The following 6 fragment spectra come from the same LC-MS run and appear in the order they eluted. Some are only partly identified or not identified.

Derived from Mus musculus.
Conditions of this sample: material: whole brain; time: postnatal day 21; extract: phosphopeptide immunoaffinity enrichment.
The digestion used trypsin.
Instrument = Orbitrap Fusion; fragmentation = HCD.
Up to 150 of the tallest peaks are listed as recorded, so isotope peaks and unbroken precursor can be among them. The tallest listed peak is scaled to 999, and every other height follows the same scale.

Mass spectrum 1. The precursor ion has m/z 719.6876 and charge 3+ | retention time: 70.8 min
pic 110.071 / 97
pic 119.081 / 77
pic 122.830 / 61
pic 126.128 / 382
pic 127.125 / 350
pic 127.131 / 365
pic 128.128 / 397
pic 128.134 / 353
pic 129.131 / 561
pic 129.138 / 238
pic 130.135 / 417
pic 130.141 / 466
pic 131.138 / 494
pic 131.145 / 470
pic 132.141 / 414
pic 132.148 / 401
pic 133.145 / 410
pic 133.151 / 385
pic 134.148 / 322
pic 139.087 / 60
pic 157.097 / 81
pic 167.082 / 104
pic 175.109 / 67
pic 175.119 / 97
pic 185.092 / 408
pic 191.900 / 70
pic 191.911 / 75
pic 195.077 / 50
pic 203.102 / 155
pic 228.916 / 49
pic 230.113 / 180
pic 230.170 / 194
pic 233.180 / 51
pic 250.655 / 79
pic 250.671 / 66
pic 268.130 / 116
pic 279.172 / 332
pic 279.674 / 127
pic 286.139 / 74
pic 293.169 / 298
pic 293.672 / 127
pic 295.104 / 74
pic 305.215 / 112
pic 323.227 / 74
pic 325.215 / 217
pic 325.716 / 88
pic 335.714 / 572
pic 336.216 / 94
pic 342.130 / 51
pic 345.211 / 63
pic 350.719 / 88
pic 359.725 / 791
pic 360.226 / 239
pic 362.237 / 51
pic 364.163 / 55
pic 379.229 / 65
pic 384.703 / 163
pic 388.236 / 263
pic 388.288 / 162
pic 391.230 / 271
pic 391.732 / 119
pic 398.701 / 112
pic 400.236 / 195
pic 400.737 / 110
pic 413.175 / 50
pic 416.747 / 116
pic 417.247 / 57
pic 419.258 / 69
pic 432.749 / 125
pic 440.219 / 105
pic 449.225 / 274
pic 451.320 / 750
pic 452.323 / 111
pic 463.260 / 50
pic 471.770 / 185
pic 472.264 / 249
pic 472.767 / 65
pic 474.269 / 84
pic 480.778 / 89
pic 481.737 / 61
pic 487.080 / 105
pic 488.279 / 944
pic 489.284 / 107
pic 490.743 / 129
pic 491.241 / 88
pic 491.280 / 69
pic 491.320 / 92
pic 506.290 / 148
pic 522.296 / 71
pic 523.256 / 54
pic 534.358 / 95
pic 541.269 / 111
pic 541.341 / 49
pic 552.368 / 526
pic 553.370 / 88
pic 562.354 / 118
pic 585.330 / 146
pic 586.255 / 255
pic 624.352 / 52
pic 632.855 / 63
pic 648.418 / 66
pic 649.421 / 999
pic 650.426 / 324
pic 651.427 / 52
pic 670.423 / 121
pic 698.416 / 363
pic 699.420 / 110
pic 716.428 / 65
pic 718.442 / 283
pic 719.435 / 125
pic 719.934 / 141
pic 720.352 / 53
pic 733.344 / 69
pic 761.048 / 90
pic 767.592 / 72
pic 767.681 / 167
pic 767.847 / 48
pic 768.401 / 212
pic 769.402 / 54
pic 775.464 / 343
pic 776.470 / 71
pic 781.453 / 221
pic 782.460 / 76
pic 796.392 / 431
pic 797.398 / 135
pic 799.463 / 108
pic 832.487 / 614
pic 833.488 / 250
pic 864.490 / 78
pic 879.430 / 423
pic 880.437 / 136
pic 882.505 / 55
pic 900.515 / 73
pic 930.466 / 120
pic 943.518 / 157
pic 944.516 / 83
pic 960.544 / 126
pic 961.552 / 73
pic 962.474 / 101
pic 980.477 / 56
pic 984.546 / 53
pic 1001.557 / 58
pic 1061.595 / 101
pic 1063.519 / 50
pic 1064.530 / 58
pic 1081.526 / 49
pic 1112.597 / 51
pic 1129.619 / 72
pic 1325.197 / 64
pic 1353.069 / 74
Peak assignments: y1 at 451.32; y2 at 552.37; y3 at 649.42; y3++ at 325.22; y6 at 930.47; b1 at 362.24; b2 at 419.26; b3 at 586.26; b5 at 796.39; y2-H2O at 534.36; y4-H3PO4++ at 359.73; y5-H3PO4 at 775.46; y5-H3PO4++ at 388.24; y6-H3PO4 at 832.49; y6-H3PO4++ at 416.75; y7-H3PO4 at 960.54; y7-H3PO4++ at 480.78; y8-H3PO4 at 1061.60; b3-H3PO4 at 488.28; b4-H3PO4 at 585.33; b5-H3PO4 at 698.42; b6-H3PO4 at 799.46; b6-H2O at 879.43; b7-H3PO4 at 900.52; b7-H2O at 980.48; b8-H3PO4 at 1001.56; b8-H2O at 1081.53; b9-H3PO4 at 1129.62; a5 at 768.40; int. TT-CO at 175.11; int. TT-H2O at 185.09; int. TT at 203.10; int. TQ at 230.11; tag ion at 305.22; reporter at 126.13; reporter at 127.13; reporter at 127.13; reporter at 128.13; reporter at 128.13; reporter at 129.13; reporter at 129.14; reporter at 130.14; reporter at 130.14; reporter at 131.14; reporter at 131.15; reporter at 132.14; reporter at 132.15; reporter at 133.15; reporter at 133.15; reporter at 134.15; y3++ 13C at 325.72; y4-H3PO4++ 13C at 360.23; y6-H3PO4++ 13C at 417.25; y1 13C at 452.32; b3-H3PO4 13C at 489.28; y2 13C at 553.37; y3 13C at 650.43; y3 13C2 at 651.43; b5-H3PO4 13C at 699.42; a5 13C at 769.40; y5-H3PO4 13C at 776.47; b5 13C at 797.40; y6-H3PO4 13C at 833.49; b6-H2O 13C at 880.44; y7-H3PO4 13C at 961.55
Match: (+304.21)-GGS(+79.97)PLTTTQGGS(+79.97)PTK(+304.21)
Reliability: 0.99
Monoisotopic mass: 2156.0413 Da
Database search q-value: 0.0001

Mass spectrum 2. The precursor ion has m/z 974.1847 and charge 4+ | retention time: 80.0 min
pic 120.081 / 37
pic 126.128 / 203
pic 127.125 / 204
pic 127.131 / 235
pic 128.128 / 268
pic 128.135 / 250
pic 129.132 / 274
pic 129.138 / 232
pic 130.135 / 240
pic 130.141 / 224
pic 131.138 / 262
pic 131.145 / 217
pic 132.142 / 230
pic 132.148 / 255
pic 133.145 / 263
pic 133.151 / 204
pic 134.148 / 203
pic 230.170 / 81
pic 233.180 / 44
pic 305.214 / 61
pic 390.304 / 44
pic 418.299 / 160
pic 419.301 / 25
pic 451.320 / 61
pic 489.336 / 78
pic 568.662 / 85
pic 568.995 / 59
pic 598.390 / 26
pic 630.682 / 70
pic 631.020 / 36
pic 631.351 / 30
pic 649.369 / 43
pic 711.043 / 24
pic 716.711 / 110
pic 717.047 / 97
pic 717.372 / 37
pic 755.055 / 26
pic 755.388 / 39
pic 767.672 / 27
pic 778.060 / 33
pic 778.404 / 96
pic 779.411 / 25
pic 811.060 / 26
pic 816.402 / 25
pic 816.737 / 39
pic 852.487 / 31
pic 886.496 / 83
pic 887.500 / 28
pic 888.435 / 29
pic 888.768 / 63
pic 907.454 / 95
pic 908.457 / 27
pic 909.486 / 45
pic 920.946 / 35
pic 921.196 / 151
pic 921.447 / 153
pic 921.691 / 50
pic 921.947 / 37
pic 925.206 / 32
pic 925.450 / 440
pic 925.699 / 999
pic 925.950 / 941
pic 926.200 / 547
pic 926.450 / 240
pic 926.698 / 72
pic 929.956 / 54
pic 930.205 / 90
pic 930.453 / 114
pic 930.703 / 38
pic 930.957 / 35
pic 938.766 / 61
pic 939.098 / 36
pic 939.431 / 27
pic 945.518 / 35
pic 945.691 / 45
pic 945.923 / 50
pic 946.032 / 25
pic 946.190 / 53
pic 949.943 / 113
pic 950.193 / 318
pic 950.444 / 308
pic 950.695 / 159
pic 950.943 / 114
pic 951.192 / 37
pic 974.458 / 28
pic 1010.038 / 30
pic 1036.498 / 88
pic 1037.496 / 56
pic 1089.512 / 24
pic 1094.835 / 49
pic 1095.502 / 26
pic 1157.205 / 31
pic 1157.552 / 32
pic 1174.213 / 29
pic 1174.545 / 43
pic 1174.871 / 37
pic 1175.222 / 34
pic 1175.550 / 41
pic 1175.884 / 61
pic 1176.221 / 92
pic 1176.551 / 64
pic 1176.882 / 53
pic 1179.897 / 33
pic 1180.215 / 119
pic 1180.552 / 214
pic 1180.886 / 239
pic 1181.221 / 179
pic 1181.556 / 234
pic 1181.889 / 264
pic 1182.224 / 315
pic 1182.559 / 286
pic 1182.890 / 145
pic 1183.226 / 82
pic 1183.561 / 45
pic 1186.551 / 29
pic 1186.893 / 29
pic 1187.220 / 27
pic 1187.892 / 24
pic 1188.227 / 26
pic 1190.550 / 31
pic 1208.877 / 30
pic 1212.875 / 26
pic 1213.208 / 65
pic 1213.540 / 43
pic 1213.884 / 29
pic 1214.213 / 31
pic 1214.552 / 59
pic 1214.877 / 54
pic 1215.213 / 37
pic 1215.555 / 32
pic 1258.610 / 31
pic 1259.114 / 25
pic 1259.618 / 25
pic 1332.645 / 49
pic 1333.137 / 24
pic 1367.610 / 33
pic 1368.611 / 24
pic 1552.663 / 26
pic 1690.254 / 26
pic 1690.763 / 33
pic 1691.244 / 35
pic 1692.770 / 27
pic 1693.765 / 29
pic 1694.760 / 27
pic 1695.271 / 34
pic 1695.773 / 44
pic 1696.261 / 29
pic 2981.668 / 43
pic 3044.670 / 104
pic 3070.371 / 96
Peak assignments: y1 at 451.32; y2 at 598.39; y5 at 886.50; b1 at 418.30; b2 at 489.34; b3 at 649.37; b4 at 778.40; b5 at 907.45; b6 at 1036.50; b9-H3PO4 at 1367.61; a1 at 390.30; imm F at 120.08; tag ion at 305.21; reporter at 126.13; reporter at 127.13; reporter at 127.13; reporter at 128.13; reporter at 128.14; reporter at 129.13; reporter at 129.14; reporter at 130.14; reporter at 130.14; reporter at 131.14; reporter at 131.15; reporter at 132.14; reporter at 132.15; reporter at 133.15; reporter at 133.15; reporter at 134.15; b1 13C at 419.30; b4 13C at 779.41; y5 13C at 887.50; b5 13C at 908.46; b6 13C at 1037.50; b9-H3PO4 13C at 1368.61
Match: (+304.21)-IAC(+57.02)EEEFS(+79.97)DS(+79.97)DEEGEGGRK(+304.21)NSSNFK(+304.21)
Reliability: 0.80

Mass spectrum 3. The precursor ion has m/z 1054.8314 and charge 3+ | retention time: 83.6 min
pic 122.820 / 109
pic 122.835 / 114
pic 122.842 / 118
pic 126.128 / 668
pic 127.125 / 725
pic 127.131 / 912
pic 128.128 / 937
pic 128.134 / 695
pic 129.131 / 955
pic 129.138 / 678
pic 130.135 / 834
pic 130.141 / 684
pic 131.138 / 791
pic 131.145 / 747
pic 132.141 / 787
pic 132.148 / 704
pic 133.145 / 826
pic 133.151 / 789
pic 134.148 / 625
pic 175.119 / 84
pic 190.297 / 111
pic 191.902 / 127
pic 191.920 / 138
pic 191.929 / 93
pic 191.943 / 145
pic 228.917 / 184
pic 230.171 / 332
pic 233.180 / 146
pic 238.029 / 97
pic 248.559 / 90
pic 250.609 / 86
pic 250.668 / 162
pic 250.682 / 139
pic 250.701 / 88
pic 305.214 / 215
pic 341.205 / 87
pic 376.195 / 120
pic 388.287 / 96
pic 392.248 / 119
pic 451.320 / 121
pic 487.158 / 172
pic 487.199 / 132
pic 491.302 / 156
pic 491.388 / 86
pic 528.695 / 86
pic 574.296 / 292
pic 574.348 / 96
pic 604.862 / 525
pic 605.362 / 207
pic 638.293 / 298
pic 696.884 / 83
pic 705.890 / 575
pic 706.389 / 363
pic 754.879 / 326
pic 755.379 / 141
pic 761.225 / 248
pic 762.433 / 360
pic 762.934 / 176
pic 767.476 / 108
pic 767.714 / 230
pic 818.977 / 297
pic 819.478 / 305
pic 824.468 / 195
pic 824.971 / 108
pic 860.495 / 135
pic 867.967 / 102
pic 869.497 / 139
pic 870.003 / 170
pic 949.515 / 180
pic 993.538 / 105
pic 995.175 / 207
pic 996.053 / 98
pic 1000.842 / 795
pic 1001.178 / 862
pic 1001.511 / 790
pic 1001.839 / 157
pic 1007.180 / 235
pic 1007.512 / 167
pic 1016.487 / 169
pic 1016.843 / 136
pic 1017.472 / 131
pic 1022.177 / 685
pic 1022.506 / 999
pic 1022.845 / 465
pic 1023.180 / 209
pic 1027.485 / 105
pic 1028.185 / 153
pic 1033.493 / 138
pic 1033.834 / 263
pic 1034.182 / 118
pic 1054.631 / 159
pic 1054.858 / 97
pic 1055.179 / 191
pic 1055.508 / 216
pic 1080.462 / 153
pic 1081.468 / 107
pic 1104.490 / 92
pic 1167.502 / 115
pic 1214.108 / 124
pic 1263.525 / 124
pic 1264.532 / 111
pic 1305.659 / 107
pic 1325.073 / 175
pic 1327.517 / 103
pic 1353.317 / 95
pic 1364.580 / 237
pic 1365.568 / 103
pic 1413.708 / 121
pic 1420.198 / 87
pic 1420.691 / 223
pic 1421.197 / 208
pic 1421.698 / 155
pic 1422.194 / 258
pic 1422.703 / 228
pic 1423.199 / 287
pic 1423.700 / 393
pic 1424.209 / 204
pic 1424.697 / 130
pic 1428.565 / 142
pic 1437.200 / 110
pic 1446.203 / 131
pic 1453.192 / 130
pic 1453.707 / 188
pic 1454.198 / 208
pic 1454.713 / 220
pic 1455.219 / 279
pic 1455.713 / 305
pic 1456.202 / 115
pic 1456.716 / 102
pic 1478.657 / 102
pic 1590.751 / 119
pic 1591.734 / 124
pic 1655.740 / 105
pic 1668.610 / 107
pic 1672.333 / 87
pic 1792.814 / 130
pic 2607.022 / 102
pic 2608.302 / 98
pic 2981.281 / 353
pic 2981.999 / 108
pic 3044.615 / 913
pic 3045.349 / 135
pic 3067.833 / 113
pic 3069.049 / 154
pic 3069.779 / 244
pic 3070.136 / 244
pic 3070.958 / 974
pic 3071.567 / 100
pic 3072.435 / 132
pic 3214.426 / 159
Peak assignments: y1 at 175.12; y6 at 638.29; y10 at 1080.46; y11 at 1167.50; y12 at 1327.52; y13 at 1428.57; b1 at 392.25; b8++ at 754.88; b10++ at 867.97; y6-CH4SO at 574.30; y12-CH4SO at 1263.53; y13-CH4SO at 1364.58; y15-CH4SO at 1590.75; y17-CH4SO at 1792.81; b3-H3PO4 at 574.35; b6-H3PO4++ at 604.86; b8-H3PO4++ at 705.89; b9-H3PO4++ at 762.43; b10-H3PO4++ at 818.98; b11-H3PO4++ at 869.50; b12-H3PO4++ at 949.52; b13-NH3++ at 1033.49; b17-H3PO4++ at 1214.11; parent-H3PO4+++ at 1022.18; tag ion at 305.21; reporter at 126.13; reporter at 127.13; reporter at 127.13; reporter at 128.13; reporter at 128.13; reporter at 129.13; reporter at 129.14; reporter at 130.14; reporter at 130.14; reporter at 131.14; reporter at 131.15; reporter at 132.14; reporter at 132.15; reporter at 133.15; reporter at 133.15; reporter at 134.15; b6-H3PO4++ 13C at 605.36; b8-H3PO4++ 13C at 706.39; b8++ 13C at 755.38; b9-H3PO4++ 13C at 762.93; b10-H3PO4++ 13C at 819.48; b11-H3PO4++ 13C at 870.00; parent-H3PO4+++ 13C at 1022.51; parent-H3PO4+++ 13C2 at 1022.85; parent-H3PO4+++ 13C3 at 1023.18; y10 13C at 1081.47; y12-CH4SO 13C at 1264.53
Match: (+304.21)-SLS(+79.97)K(+304.21)SDSDLLTC(+57.02)SPTEDATM(+15.99)GSR
Reliability: 0.60
Runners-up: (+304.21)-SLSK(+304.21)S(+79.97)DSDLLTC(+57.02)SPTEDATM(+15.99)GSR 0.30
Positional isomers that this scan does not fully resolve.

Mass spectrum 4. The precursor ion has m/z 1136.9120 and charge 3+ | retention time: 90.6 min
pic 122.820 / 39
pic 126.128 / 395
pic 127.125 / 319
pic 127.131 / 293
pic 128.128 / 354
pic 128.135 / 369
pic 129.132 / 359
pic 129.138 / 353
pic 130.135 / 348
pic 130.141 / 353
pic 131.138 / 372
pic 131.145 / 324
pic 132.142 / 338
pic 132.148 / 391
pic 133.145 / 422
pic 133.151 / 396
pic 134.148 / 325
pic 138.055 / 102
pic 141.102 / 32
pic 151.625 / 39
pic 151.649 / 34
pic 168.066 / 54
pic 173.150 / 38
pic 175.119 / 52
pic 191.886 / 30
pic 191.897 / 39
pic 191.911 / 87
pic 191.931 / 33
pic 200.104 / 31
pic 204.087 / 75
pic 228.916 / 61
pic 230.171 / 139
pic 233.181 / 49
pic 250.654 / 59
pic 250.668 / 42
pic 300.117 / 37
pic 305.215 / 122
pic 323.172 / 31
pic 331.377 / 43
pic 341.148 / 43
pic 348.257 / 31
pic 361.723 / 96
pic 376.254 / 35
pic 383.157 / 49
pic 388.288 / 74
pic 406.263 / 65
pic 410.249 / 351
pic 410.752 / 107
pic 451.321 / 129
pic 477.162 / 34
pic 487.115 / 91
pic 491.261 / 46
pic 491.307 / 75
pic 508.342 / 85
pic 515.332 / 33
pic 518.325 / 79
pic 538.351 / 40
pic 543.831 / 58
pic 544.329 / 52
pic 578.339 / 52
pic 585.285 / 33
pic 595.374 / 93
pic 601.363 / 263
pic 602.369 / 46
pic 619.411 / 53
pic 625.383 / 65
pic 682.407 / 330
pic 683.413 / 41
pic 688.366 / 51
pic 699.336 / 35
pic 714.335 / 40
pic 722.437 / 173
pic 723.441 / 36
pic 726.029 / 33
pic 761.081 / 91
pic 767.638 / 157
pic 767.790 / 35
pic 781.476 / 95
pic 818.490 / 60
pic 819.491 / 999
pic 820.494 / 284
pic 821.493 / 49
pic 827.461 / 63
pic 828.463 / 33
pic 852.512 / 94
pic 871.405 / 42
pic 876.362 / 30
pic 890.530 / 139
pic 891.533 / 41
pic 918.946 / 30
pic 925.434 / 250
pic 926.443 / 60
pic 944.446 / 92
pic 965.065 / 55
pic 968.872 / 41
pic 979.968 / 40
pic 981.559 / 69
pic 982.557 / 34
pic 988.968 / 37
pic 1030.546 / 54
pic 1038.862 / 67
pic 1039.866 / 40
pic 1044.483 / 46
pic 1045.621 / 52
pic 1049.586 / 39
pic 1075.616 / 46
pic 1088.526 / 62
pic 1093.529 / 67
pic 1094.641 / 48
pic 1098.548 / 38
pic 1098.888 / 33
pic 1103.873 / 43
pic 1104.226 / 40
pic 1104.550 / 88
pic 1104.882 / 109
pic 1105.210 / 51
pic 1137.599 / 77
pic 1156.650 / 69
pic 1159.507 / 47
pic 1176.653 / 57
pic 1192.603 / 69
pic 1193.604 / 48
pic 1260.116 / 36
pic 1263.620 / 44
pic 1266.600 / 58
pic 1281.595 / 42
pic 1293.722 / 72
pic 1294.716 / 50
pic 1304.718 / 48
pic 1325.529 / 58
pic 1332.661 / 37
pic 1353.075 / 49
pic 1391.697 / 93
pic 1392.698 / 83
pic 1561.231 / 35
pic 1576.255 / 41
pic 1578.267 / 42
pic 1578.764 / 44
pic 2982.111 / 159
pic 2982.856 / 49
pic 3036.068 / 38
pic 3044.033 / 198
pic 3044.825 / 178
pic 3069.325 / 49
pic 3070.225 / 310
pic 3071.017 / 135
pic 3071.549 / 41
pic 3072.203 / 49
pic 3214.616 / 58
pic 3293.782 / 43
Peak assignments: y1 at 451.32; y2 at 538.35; y3 at 625.38; y4 at 722.44; y4++ at 361.72; y5 at 819.49; y5++ at 410.25; y6 at 890.53; y8 at 1075.62; y9 at 1176.65; y11 at 1304.72; b1 at 376.25; b3 at 518.33; b4 at 699.34; b6 at 925.43; b8 at 1093.53; b9 at 1192.60; b10 at 1263.62; b11 at 1391.70; b4-H3PO4 at 601.36; b6-H3PO4 at 827.46; b11-H3PO4 at 1293.72; a1 at 348.26; int. QPD at 341.15; int. PDSTAL at 585.29; tag ion at 305.22; reporter at 126.13; reporter at 127.13; reporter at 127.13; reporter at 128.13; reporter at 128.14; reporter at 129.13; reporter at 129.14; reporter at 130.14; reporter at 130.14; reporter at 131.14; reporter at 131.15; reporter at 132.14; reporter at 132.15; reporter at 133.15; reporter at 133.15; reporter at 134.15; y5++ 13C at 410.75; b4-H3PO4 13C at 602.37; y4 13C at 723.44; y5 13C at 820.49; y5 13C2 at 821.49; b6-H3PO4 13C at 828.46; y6 13C at 891.53; b6 13C at 926.44; b9 13C at 1193.60; b11-H3PO4 13C at 1294.72; b11 13C at 1392.70
Match: (+304.21)-AAAT(+79.97)PEPAVAQPDSTALEGATGQAPPSSK(+304.21)
Reliability: 0.99
Monoisotopic mass: 3407.7107 Da
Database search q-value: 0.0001

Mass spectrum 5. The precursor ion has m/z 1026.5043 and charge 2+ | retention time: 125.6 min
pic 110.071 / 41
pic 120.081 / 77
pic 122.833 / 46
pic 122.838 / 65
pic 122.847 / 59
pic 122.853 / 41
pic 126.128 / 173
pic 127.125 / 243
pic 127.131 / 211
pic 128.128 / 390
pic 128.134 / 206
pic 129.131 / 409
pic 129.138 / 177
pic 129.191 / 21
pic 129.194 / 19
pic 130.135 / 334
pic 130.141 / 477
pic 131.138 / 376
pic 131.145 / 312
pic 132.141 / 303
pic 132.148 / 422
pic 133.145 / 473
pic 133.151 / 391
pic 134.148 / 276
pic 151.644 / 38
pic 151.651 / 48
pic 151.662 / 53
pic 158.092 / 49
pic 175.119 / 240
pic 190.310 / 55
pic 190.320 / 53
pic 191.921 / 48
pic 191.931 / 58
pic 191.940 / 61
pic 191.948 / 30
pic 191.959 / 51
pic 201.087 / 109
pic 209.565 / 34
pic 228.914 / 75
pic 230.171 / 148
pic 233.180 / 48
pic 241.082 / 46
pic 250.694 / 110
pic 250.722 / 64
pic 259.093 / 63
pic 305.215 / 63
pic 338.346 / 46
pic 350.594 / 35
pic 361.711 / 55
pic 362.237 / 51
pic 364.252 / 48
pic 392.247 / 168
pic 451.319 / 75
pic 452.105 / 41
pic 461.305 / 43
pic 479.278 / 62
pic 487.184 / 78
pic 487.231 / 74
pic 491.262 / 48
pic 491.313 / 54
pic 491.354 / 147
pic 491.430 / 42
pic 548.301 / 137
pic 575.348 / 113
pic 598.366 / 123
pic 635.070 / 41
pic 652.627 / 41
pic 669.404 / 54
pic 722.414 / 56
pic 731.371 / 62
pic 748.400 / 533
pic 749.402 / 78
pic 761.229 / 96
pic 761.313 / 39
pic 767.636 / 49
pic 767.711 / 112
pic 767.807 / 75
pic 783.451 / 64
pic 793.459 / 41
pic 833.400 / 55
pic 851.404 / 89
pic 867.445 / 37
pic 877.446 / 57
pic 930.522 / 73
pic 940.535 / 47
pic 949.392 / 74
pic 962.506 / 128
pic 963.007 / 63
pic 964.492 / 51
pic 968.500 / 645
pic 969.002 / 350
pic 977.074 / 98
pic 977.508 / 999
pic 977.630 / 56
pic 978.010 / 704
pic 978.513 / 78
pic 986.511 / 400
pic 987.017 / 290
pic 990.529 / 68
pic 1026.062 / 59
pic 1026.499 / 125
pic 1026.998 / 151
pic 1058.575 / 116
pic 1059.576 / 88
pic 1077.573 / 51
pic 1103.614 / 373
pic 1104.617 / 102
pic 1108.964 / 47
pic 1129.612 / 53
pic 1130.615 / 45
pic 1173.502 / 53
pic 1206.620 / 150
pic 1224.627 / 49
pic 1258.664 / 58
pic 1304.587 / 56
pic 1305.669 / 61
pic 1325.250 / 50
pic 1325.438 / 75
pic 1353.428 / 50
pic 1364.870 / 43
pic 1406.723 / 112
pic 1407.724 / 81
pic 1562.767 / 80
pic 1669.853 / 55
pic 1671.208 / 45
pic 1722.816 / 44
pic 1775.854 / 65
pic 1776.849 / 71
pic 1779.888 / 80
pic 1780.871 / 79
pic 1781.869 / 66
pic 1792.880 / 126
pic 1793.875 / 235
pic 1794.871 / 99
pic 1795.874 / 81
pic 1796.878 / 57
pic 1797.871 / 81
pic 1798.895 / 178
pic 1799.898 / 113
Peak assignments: y1 at 175.12; y6 at 748.40; y7 at 877.45; y8 at 990.53; y9 at 1103.61; y11 at 1305.67; y12 at 1406.72; b1 at 392.25; b2 at 479.28; b6 at 949.39; b9 at 1304.59; y1-NH3 at 158.09; y6-NH3 at 731.37; y14-H3PO4 at 1562.77; b3-H3PO4 at 548.30; b6-H3PO4 at 851.40; b7-H3PO4 at 964.49; b8-H3PO4 at 1077.57; b9-H3PO4 at 1206.62; b14-H3PO4 at 1779.89; a1 at 364.25; parent-H3PO4++ at 977.51; parent++ at 1026.50; imm F at 120.08; tag ion at 305.22; reporter at 126.13; reporter at 127.13; reporter at 127.13; reporter at 128.13; reporter at 128.13; reporter at 129.13; reporter at 129.14; reporter at 130.14; reporter at 130.14; reporter at 131.14; reporter at 131.15; reporter at 132.14; reporter at 132.15; reporter at 133.15; reporter at 133.15; reporter at 134.15; y6 13C at 749.40; parent-H3PO4++ 13C at 978.01; parent-H3PO4++ 13C2 at 978.51; parent++ 13C at 1027.00; y9 13C at 1104.62; y12 13C at 1407.72
Match: (+304.21)-SSS(+79.97)TSDILEPFTVER
Reliability: 0.95
Monoisotopic mass: 2050.9785 Da
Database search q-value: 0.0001

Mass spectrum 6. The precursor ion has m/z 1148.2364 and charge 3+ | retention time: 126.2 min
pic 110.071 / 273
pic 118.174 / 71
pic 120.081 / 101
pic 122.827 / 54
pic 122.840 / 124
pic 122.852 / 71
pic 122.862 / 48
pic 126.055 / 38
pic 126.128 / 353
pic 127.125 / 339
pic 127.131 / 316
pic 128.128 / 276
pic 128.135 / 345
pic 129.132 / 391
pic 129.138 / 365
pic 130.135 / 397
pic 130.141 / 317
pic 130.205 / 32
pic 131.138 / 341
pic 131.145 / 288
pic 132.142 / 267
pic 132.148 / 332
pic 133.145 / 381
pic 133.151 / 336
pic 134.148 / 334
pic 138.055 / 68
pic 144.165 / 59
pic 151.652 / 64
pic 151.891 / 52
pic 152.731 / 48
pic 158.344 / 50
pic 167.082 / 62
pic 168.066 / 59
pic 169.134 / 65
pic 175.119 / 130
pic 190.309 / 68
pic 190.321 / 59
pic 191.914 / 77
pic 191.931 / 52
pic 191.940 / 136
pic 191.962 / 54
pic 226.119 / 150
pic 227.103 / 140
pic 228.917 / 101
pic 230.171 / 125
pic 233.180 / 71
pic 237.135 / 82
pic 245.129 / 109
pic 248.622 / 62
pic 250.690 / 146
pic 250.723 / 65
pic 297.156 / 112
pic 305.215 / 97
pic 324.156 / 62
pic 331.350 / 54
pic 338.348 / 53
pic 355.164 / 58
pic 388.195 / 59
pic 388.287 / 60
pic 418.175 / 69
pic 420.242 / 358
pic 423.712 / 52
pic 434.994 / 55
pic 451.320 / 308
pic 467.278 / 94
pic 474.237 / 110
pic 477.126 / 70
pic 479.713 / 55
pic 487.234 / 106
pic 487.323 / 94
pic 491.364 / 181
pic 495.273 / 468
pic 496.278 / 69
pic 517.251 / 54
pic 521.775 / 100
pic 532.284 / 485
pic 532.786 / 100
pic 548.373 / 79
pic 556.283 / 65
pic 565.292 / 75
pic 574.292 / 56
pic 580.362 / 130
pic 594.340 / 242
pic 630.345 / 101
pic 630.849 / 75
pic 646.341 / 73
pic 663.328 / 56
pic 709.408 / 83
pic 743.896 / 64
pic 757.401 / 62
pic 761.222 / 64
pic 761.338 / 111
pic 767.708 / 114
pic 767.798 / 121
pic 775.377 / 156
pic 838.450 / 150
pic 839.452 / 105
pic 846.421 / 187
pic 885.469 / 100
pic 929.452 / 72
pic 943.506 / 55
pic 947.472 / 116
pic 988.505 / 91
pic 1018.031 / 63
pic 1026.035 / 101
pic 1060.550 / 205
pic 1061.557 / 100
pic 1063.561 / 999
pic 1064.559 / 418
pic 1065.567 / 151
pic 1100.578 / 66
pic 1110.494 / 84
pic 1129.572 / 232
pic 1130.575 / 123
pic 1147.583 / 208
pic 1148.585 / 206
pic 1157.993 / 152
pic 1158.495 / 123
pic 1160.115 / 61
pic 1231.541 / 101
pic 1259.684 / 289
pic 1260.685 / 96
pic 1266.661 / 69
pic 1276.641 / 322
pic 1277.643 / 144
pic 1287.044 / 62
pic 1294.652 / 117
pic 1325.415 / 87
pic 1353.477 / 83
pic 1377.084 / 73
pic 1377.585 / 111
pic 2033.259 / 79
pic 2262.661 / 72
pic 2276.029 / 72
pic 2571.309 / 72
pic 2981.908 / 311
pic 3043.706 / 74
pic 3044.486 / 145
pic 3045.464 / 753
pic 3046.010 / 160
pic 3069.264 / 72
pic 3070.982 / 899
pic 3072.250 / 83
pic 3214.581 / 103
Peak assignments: y1 at 451.32; y2 at 580.36; y3 at 709.41; y4 at 838.45; y6 at 1063.56; y6++ at 532.28; y8 at 1259.68; y8++ at 630.35; b1 at 420.24; b3 at 646.34; b4 at 775.38; b5 at 846.42; b6 at 947.47; b7 at 1060.55; b9 at 1294.65; y16-H3PO4++ at 1026.04; b6-H2O at 929.45; b8-H2O at 1129.57; b9-H2O at 1276.64; a9 at 1266.66; int. PAQ at 297.16; int. PEP at 324.16; int. PQE at 355.16; imm F at 120.08; tag ion at 305.22; reporter at 126.13; reporter at 127.13; reporter at 127.13; reporter at 128.13; reporter at 128.14; reporter at 129.13; reporter at 129.14; reporter at 130.14; reporter at 130.14; reporter at 131.14; reporter at 131.15; reporter at 132.14; reporter at 132.15; reporter at 133.15; reporter at 133.15; reporter at 134.15; y6++ 13C at 532.79; y8++ 13C at 630.85; y4 13C at 839.45; b7 13C at 1061.56; y6 13C at 1064.56; y6 13C2 at 1065.57; b8-H2O 13C at 1130.58; y8 13C at 1260.69; b9-H2O 13C at 1277.64
Match: (+304.21)-DPEEATLSFPAQSLS(+79.97)PEPVPQEEEK(+304.21)
Reliability: 0.80
Runners-up: (+304.21)-DPEEATLSFPAQS(+79.97)LSPEPVPQEEEK(+304.21) 0.15
Positional isomers that this scan does not fully resolve.